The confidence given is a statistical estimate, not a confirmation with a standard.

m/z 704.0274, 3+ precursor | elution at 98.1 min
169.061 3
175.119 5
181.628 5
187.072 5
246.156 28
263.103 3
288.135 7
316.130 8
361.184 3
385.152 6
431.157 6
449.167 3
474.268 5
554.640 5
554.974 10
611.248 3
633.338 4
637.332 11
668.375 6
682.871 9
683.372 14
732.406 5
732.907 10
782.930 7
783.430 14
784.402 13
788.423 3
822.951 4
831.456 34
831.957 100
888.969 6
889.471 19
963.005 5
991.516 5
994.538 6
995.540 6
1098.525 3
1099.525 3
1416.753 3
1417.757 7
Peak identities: {"169.061": "b2-H2O", "175.119": "y1", "187.072": "b2", "246.156": "y2", "263.103": "int. FD", "316.130": "b3-H2O", "361.184": "y3", "431.157": "b4-H2O", "449.167": "b4", "474.268": "y4", "633.338": "y10 2+", "637.332": "y5", "668.375": "int. PTVVRD", "682.871": "y11 2+", "683.372": "y11 2+ isotope", "732.406": "y12 2+", "782.930": "y13 2+", "784.402": "y6", "822.951": "y14-NH3 2+", "831.456": "y14 2+", "888.969": "y15 2+", "994.538": "y8", "995.540": "y8 isotope", "1098.525": "b10-H2O", "1099.525": "b10-H2O isotope"}
Best hit: EGFDPTVVRDPLFYLDAR
ID confidence: 0.99
Precursor error: +3.4 ppm; Matched intensity: 50%

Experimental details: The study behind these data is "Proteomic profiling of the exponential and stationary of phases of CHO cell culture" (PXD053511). Taxonomy: Cricetulus griseus. Protease used: trypsin. Instrument: Orbitrap Eclipse (fragmentation by HCD).